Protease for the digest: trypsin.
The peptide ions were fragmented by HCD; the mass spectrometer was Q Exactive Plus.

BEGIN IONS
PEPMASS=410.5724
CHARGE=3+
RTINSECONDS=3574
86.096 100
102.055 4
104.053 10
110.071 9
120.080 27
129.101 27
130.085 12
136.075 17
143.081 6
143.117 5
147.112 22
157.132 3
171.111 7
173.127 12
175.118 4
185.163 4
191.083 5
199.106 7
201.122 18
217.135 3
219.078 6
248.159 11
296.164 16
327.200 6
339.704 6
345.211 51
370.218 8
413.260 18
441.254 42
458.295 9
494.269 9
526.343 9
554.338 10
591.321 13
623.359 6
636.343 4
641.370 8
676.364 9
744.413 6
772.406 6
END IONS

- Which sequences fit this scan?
  ARAAALSMIPTK
Probability: 99%

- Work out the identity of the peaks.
    86.096 imm. L/I
  345.211 y3
  441.254 b5
  129.101 y1-H2O
  147.112 y1
  201.122 internal LS
  413.260 a5
  130.085 y1-NH3
  173.127 internal LS-CO
  248.159 y2
  104.053 imm. M
  554.338 b6
  676.364 y6
  526.343 a6
  458.295 y4
  641.370 b7
  370.218 b4
  199.106 internal PT
  171.111 internal PT-CO
  744.413 a8
  143.081 internal AA
  623.359 b7-H2O
  219.078 internal SM
  772.406 b8
  327.200 y3-H2O
  191.083 internal SM-CO

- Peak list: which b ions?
  b4, b5, b6, b7 and b8.